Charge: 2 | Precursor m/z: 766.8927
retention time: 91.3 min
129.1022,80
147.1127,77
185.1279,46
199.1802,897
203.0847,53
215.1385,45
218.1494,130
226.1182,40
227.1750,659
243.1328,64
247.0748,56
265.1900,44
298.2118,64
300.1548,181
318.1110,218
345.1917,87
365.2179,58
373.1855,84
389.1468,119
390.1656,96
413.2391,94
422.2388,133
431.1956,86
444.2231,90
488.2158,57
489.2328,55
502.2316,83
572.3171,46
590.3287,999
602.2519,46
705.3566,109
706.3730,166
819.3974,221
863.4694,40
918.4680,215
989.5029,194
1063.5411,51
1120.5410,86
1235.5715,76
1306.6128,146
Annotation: y6 (590.3287); a2 (199.1802); b2 (227.1750); y8 (819.3974); int. ADM (318.1110); y9 (918.4680); y10 (989.5029); int. LAD (300.1548); y13 (1306.6128); y4 (422.2388); y2 (218.1494); int. ADMA (389.1468); y7 (705.3566); b4 (413.2391); int. PAGFA (444.2231); y11 (1120.5410); int. LADM (431.1956); int. PAGF (373.1855); y1-H2O (129.1022); y1 (147.1127); y12 (1235.5715); b3 (298.2118); y3 (365.2179); int. DM (247.0748); int. MA (203.0847); int. LA (185.1279); int. PAG (226.1182)
Candidates, best first:
* ILADMAVNDPAGFAK	almost certain
PTMs: none; Chemical formula: C68H109N17O21S; Calculated monoisotopic mass: 1531.7705 Da; Backbone bonds with an ion: 12 of 14; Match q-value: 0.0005

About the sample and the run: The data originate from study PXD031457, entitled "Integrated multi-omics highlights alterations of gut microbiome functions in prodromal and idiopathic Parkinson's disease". Sample details: organism: human gut metagenome; material: feces; clinical group: idiopathic REM sleep behaviour disorder. Digestion protease: trypsin. Tandem mass spectra were obtained on Q Exactive HF.